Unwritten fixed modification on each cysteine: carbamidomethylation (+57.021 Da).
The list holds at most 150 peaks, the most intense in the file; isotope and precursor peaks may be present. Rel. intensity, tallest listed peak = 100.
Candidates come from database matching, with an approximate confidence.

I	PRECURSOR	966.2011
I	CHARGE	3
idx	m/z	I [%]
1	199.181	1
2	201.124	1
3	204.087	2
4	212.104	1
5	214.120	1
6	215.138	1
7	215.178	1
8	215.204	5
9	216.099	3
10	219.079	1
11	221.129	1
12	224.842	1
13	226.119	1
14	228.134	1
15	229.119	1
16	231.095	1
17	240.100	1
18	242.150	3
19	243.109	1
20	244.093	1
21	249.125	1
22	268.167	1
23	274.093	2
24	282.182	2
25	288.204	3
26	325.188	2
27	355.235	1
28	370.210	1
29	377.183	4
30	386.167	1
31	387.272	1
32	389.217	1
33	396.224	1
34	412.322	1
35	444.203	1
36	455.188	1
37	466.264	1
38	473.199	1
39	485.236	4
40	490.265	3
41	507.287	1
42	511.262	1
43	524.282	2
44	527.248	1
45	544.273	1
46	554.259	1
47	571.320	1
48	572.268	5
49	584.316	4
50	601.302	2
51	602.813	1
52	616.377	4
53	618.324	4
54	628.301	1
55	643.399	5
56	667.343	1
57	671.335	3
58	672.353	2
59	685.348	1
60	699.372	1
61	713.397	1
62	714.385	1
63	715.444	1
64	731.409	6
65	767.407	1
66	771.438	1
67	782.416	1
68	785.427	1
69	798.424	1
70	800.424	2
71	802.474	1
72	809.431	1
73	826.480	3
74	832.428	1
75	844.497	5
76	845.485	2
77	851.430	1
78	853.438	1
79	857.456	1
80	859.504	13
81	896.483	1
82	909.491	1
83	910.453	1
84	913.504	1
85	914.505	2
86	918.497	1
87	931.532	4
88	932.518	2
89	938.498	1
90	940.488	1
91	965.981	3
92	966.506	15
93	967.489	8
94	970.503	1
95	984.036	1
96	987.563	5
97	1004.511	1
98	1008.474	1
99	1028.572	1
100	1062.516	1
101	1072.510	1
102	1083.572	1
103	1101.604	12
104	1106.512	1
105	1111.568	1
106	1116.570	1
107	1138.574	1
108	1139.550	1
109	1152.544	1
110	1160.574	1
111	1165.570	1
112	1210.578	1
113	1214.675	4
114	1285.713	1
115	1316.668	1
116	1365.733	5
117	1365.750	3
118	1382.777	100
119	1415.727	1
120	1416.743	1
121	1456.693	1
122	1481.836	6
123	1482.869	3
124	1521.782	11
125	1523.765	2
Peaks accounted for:
288.204 y2+ +IR
387.272 y3+ +V
616.377 y5+ +TQ
715.444 y6+ +V
802.474 y7+ +S
859.504 y8+ +G
987.563 y9+ +Q
1101.604 y10+ +N
1214.675 y11+ +L
1285.713 y12+ +A
1382.777 y13+ +P
1481.836 y14+ +V
932.518 y26+++
249.125 b2+ +TF
377.183 b3+ +Q
490.265 b4+ +L
618.324 b5+ +Q
731.409 b6+ +L
844.497 b7+ +L
931.532 b8+ +S
1028.572 b9+ +P
1316.668 b12+ +SSN
1415.727 b13+ +V
1083.572 y10-H2O+
1365.750 y13-NH3+
601.302 b5-NH3+
713.397 b6-H2O+
714.385 b6-NH3+
826.480 b7-H2O+
913.504 b8-H2O+
914.505 b8-NH3+
221.129 a2+
201.124 internal LS
214.120 internal NV
228.134 internal LN
242.150 internal QL
243.109 internal NQ
268.167 internal VPA
282.182 internal PAL
355.235 internal LQL
370.210 internal QLQ
386.167 internal PSSN
389.217 internal FQL
396.224 internal PALN
485.236 internal PSSNV
524.282 internal PALNQ
Candidates:
- TFQLQLLSPSSNVVPALNQGSVTQVIR (0.99)
PTMs: none; Monoisotopic mass: 2895.5818 Da; Mass error: -0.1 ppm; Matched intensity: 62%; Backbone bonds with an ion: 22 of 26; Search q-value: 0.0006; Organism: Danio rerio; Neutral mass: 2895.581 Da

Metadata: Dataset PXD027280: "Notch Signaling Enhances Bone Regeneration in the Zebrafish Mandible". The sample was obtained from Danio rerio. The study asks how Notch signaling affects bone regeneration after mandibular injury in zebrafish, using pharmacological Notch inhibition and conditional transgenic Notch stimulation. Proteomics of the regenerating mandible tissue was used to examine how Notch shapes the metabolic landscape of the callus. Sample conditions: material: regenerating mandible tissue. Cleavage enzyme: trypsin. The spectra were recorded on Q Exactive HF. Fragment m/z values are singly charged equivalents where a charge could be assigned, and as recorded otherwise.